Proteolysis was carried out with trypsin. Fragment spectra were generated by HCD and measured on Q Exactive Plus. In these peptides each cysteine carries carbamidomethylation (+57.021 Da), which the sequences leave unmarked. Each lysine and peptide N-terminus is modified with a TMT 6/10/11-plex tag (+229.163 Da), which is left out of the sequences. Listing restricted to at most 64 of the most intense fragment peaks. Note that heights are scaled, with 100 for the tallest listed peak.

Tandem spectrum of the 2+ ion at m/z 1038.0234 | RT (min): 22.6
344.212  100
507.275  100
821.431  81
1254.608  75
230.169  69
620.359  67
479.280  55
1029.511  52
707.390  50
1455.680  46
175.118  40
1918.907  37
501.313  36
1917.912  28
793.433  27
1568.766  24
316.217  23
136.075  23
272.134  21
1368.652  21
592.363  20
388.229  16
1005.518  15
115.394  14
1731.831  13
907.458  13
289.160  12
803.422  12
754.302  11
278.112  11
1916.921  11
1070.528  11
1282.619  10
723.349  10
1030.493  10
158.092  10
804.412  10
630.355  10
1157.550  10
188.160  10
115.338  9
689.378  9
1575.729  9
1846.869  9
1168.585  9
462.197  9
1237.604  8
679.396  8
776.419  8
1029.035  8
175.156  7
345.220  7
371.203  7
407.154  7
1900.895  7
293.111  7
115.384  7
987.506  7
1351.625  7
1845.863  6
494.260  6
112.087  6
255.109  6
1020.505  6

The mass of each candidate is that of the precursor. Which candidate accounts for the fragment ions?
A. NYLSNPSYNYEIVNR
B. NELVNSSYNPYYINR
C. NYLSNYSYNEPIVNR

The answer is A. The b and y ion matches total 21 for A, 5 for B and 15 for C.

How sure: 99%
Assigned peaks:
344.212  b1+
507.275  b2+
821.431  b5+
1254.608  y10+
230.169  cleaved tag
620.359  b3+
479.280  a2+
1029.511  parent-NH3++
707.390  b4+
1455.680  y12+
175.118  y1+
501.313  y4+
793.433  a5+
1568.766  y13+
316.217  a1+
136.075  imm Y
272.134  y2-NH3+
1368.652  y11+
592.363  a3+
388.229  y3+
1005.518  b7+
1731.831  y14+
907.458  y7+
289.160  y2+
803.422  b5-H2O+
754.302  internal PSYNYE
278.112  internal YN
1070.528  y8+
1282.619  b9+
158.092  y1-NH3+
804.412  b5-NH3+
630.355  y5+
1157.550  y9+
689.378  b4-H2O+
1168.585  b8+
462.197  internal NPSY
679.396  a4+
371.203  y3-NH3+
407.154  internal NYE
293.111  internal YE
987.506  b7-H2O+
1351.625  y11-NH3+
112.087  imm R-NH3